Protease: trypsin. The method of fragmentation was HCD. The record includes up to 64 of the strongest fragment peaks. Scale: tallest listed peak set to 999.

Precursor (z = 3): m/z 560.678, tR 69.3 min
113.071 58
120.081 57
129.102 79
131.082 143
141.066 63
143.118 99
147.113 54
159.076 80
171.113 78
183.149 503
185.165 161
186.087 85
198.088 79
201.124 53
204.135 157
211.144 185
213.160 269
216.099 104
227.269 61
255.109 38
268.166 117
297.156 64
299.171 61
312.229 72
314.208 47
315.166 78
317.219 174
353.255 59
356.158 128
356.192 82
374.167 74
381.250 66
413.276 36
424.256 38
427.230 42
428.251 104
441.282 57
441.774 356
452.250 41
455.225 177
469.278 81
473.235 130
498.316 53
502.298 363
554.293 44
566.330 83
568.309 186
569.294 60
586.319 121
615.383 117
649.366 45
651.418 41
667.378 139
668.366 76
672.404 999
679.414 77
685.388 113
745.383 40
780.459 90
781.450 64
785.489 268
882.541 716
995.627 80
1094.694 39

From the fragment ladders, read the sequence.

The 3+ precursor ion, m/z 560.678, has neutral mass 1679.012 Da.

The y ions, taken from the C-terminus, build up from water plus a proton (19.018):
y1 147.113: +128.095 = K
y2 204.135: +57.022 = G
y3 317.219: +113.084 = L/I
y5 502.298: +185.079 = maybe A + N, or G + Q; order not shown
y6 615.383: +113.085 = L/I
y7 672.404: +57.021 = G
y8 785.489: +113.085 = L/I
y9 882.541: +97.052 = P
y10 995.627: +113.086 = L/I
y11 1094.694: +99.067 = V
MH+ minus the last y ion: 585.33 = a gap (residues unknown)

Reading the b ions from the N-terminus, with a proton (1.007) as the start:
b2 159.076: +158.069 = maybe A + S, or G + T; order not shown
b4 374.167: +215.091 = maybe N + T, or Q + S; order not shown
b5 473.235: +99.068 = V
b6 586.319: +113.084 = L/I
b7 685.388: +99.069 = V

Partial sequence: [gap 158.069][gap 215.091]VLVLPLGL[gap 185.079]LGK. Leu and Ile weigh the same, so both are written L.

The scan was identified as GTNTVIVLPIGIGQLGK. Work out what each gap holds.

158.069 Da is GT, whose residues add up to 158.069.
215.091 Da is NT, whose residues add up to 215.091.
185.079 Da is GQ, whose residues add up to 185.080.
The whole peptide comes to 1678.998 Da, against 1679.012 measured.

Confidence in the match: 0.90
Annotated peaks: y1-18 (129.102) | a2 (131.082) | b2-18 (141.066) | internal-IG-28 (143.118) | y1 (147.113) | b2 (159.076) | internal-IG (171.113) | internal-LP-28 (183.149) | internal-VI-28 (185.165) | internal-GQ (186.087) | internal-TN-18 (198.088) | internal-TV (201.124) | y2 (204.135) | internal-LP (211.144) | internal-VI (213.160) | internal-TN (216.099) | b3-18 (255.109) | internal-PIG (268.166) | internal-NTV-18 (297.156) | internal-IGQ (299.171) | internal-VIV (312.229) | internal-TVI (314.208) | internal-NTV (315.166) | y3 (317.219) | b4-18 (356.158) | internal-GIGQ (356.192) | b4 (374.167) | internal-LPIG (381.250) | internal-TVIV (413.276) | y4-17 (428.251) | y9^2 (441.774) | b5-18 (455.225) | b5 (473.235) | y10^2 (498.316) | y5 (502.298) | internal-PIGIGQ (566.330) | b6-18 (568.309) | b6-17 (569.294) | b6 (586.319) | y6 (615.383) | b7-18 (667.378) | b7-17 (668.366) | y7 (672.404) | b7 (685.388) | b8-18 (780.459) | b8-17 (781.450) | y8 (785.489) | y9 (882.541) | y10 (995.627) | y11 (1094.694)